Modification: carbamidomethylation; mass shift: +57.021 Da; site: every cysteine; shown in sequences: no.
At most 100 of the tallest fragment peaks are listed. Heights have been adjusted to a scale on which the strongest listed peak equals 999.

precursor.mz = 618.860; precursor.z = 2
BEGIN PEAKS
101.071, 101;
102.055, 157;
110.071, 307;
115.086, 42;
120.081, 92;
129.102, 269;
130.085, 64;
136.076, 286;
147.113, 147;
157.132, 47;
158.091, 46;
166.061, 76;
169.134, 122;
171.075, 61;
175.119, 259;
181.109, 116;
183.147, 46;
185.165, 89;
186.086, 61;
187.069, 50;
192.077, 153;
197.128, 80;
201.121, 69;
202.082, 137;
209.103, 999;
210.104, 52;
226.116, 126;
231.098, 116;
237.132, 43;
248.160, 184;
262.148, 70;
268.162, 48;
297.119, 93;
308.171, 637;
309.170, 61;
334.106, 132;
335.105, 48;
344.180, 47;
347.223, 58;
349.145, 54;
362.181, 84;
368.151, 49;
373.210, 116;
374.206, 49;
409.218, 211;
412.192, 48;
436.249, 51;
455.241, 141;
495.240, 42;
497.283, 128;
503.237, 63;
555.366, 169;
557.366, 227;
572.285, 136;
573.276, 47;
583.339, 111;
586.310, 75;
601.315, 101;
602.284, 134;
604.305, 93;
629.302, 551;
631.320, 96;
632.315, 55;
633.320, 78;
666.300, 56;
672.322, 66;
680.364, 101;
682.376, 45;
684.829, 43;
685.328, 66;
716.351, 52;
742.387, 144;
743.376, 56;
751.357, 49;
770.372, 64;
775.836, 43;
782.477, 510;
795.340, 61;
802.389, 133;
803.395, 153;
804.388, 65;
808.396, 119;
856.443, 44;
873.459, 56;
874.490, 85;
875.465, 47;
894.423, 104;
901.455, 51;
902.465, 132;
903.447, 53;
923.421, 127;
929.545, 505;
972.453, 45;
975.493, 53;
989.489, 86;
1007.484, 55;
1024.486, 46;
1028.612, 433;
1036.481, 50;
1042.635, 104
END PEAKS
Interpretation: AHVFPQPIVTK (prob. 99%)
Modified residues: none
Molecular formula: C59H93N15O14
Backbone bonds with an ion: 7 of 10
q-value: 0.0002
Order not fixed by the main ion series: P5-Q6, P7-V9
Ions assigned: 147.113 = y1, 248.160 = y2, 557.366 = y5, 782.477 = y7, 929.545 = y8, 1028.612 = y9, 583.339 = y10++, 209.103 = b2, 308.171 = b3, 455.241 = b4, 129.102 = y1-H2O, 130.085 = y1-NH3, 873.459 = b8-NH3, 181.109 = a2, 101.071 = immonium Q, 110.071 = immonium H, 120.081 = immonium F

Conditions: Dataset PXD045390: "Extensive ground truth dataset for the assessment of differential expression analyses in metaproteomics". The digest was prepared with trypsin. The spectra come from Orbitrap Exploris 480, and fragmentation was by HCD.